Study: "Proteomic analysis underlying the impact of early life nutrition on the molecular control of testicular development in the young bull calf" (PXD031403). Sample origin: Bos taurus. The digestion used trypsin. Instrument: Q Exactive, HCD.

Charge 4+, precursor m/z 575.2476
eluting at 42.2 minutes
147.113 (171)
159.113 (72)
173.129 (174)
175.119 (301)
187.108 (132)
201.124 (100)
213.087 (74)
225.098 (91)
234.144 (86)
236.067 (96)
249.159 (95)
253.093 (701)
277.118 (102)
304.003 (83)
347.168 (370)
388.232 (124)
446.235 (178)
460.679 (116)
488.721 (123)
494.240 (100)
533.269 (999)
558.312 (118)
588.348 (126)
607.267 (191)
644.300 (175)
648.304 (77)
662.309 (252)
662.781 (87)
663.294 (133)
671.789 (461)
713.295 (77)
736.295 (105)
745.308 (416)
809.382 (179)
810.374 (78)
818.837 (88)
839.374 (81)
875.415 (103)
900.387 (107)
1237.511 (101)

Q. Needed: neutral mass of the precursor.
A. With 1.00728 as the proton mass, (m/z − 1.00728) × 4 = 2296.961 Da.

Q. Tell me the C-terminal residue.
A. Arginine, i.e. R.

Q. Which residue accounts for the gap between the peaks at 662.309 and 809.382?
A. The interval measures 147.073 and matches phenylalanine (F), residue mass 147.068.

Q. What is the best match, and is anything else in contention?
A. DHPDLQGHPTDEM[+15.9949]FESVGDR
ID confidence: 0.99
Other candidates: none

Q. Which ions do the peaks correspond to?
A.
y(1) 175.119
y(3) 347.168
y(4) 446.235
y(5) 533.269
y(6) 662.309
y(7) 809.382
b(2) 253.093
b(8) 900.387
b(11)++ 607.267
b(12)++ 671.789
b(13)++ 745.308
b(14)++ 818.837
y(6)-H2O 644.300
b(12)-H2O++ 662.781
b(13)-H2O++ 736.295
a(2) 225.098
int(SV-CO) 159.113
int(SV) 187.108
int(PD) 213.087
int(FE) 277.118